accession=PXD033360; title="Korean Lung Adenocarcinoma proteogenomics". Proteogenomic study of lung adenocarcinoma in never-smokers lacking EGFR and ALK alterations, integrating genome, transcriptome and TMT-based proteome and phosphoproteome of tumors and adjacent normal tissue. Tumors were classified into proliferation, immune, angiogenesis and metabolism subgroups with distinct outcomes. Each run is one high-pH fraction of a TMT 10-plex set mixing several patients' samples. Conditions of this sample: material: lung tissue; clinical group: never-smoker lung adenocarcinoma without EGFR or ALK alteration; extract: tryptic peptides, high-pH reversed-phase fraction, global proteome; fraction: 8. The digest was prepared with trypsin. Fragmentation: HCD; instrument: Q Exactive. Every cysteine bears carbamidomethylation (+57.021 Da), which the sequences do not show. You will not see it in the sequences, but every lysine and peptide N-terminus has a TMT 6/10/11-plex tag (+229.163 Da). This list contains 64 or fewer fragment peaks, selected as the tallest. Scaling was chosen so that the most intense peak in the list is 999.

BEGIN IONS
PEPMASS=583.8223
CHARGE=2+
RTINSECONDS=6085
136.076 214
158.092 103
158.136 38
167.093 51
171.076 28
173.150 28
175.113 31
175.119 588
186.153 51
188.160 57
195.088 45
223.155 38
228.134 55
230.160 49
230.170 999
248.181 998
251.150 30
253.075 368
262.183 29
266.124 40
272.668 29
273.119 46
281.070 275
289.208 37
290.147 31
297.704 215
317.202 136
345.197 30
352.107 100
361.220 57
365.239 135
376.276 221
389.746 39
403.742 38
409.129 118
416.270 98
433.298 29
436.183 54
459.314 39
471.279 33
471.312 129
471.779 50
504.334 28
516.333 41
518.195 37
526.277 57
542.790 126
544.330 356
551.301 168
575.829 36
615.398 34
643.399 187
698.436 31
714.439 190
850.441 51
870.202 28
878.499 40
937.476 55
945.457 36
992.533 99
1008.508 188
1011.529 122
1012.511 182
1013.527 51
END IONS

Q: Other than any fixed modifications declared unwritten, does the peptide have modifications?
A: No, nothing to report.

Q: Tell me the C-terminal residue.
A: Arginine, written R.

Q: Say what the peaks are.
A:
  136.076 Y immonium
  158.092 y1-NH3
  175.119 y1
  230.170 intact tag
  273.119 y2-NH3
  289.208 a1
  290.147 y2
  317.202 b1
  416.270 b2
  436.183 y3-NH3
  516.333 a3
  544.330 b3
  643.399 b4
  714.439 b5
  850.441 y7
  992.533 b7

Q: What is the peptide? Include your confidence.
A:
* SVQVAYDR (99%)

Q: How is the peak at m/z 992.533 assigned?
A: You are looking at b7 at m/z 992.533, which corresponds to the first 7 residues (SVQVAYD), charge 1+.

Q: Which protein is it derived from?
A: Bromodomain and PHD finger-containing protein 3 (BRPF3, Q9ULD4), residues 1178 to 1185.